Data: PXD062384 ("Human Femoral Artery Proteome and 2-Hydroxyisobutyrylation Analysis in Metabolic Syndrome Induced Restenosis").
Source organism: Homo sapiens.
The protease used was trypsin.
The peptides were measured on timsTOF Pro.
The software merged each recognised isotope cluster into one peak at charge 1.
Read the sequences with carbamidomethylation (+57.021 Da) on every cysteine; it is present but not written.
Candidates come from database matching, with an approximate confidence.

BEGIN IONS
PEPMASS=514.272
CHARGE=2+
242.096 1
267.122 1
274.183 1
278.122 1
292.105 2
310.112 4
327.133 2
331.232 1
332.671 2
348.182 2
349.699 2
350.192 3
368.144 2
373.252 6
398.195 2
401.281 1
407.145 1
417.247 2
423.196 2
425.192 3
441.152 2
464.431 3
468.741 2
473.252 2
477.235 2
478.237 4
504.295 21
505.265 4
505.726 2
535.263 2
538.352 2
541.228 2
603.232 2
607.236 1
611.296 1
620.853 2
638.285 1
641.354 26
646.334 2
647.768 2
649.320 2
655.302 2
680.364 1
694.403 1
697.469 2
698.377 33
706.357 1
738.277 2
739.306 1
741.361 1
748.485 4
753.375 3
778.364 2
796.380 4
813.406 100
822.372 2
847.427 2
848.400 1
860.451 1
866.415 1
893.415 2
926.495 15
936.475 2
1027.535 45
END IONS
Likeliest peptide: TLDGHMVVR
Chance of being right: 99%
Backbone bonds with an ion: 7 of 8; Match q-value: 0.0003; Protein match: Neural cell adhesion molecule 1 (NCAM1, P13591); Species: Homo sapiens
Explained peaks:
ion	m/z
y2	274.183
internal DGH	310.112
y3	373.252
y7-H2O 2+	398.195
internal LDGH	423.196
internal DGHM	441.152
y4	504.295
precursor-H2O 2+	505.265
y5	641.354
y6	698.377
y7-NH3	796.380
y7	813.406
y8	926.495
precursor	1027.535